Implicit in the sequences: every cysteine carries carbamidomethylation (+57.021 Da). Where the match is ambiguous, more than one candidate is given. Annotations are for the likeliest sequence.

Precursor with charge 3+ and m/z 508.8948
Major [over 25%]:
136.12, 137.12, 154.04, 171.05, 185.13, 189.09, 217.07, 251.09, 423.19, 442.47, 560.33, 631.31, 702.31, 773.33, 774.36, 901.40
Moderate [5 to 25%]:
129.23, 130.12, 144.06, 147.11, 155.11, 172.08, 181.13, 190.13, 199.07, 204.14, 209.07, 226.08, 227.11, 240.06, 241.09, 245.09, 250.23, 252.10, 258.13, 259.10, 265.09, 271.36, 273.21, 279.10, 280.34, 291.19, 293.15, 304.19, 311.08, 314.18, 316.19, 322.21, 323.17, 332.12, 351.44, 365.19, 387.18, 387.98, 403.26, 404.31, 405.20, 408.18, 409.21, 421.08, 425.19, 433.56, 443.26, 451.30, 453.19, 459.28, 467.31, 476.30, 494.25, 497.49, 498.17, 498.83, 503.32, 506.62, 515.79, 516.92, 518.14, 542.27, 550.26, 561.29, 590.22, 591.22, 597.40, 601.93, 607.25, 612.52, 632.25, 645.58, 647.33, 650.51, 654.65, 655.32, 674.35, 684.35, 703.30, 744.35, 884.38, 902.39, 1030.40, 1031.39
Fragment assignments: imm. Y (136.12) | y1 (185.13) | a2 (189.09) | b2-H2O (199.07) | b2 (217.07) | y2-H2O or a3 (304.19) | b3-H2O (314.18) | y2 (322.21) | b3 (332.12) | y7++ (387.18) | b7-H2O++ (403.26) | y3 (423.19) | y8++ (451.30) | y9++ (515.79) | y4-H2O (542.27) | y4 (560.33) | y4 isotope (561.29) | y10++ (597.40) | y5 (631.31) | y5 isotope (632.25) | y6-H2O (684.35) | y6 (702.31) | y6 isotope (703.30) | y7 (773.33) | y7 isotope (774.36) | y8 (901.40) | y8 isotope (902.39) | y9 (1030.40) | y9 isotope (1031.39)
Candidates, best first: {"SEDYEQAAAHTHR(+10.01)": "99%"}
Calculated monoisotopic mass: 1523.6629 Da | Precursor mass error: -0.2 ppm | Explained intensity: 44% | Bond coverage: 11 of 12 | Source protein: Conserved oligomeric Golgi complex subunit 4 (COG4, Q9H9E3) | Protein's organism: Homo sapiens | Measured neutral mass: 1523.663 Da

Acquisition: Material from Homo sapiens was analysed. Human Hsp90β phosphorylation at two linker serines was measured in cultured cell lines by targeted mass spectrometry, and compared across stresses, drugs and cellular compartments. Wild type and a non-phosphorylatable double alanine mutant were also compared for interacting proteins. Acquisition instrument: Orbitrap Fusion. The fragment scans are low resolution (about ±0.5 m/z).